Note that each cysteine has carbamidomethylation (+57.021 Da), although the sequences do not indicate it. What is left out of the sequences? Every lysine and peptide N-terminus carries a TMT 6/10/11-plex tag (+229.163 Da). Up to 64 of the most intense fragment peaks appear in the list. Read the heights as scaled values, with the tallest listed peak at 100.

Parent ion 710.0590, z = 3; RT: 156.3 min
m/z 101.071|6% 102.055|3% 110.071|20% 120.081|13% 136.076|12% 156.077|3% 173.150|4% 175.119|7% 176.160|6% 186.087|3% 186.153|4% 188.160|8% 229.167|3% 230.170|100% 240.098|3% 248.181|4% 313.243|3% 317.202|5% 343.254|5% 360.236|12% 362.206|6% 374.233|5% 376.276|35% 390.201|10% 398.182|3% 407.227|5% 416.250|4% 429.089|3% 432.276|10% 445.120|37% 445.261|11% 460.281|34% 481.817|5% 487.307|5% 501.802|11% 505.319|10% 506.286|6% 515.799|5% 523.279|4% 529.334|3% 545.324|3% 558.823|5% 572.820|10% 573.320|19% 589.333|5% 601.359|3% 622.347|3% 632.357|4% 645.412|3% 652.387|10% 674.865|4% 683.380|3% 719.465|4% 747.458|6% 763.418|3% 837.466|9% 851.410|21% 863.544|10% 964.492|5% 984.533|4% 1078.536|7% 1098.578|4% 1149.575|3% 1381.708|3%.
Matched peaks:
- 101.07: immonium Q
- 102.06: immonium E
- 120.08: immonium F
- 230.17: whole tag
- 362.21: a1
- 374.23: b2^2+
- 376.28: y1
- 390.20: b1
- 398.18: int PWN
- 487.31: y2-H2O
- 505.32: y2
- 515.80: b4^2+
- 572.82: b5^2+
- 652.39: y3
- 674.87: b7^2+
- 719.47: a2
- 747.46: b2
- 763.42: y4-NH3
- 837.47: y5
- 984.53: y6
- 1098.58: y7
- 1381.71: y9
Likeliest peptide: CKPWNFGQFEK
Posterior probability: 99%
Next best: none
Modified residues: only the fixed ones
Precursor error: +0.4 ppm
Bond coverage: 9 of 10
Neutral mass: 2127.155 Da

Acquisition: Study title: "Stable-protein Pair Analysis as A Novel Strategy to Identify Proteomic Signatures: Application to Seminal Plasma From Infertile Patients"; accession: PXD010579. Sample: Homo sapiens. Recorded for this sample: material: seminal plasma. The protein sample was treated with trypsin for digestion. The spectra come from LTQ Orbitrap Velos, and fragmentation was by HCD.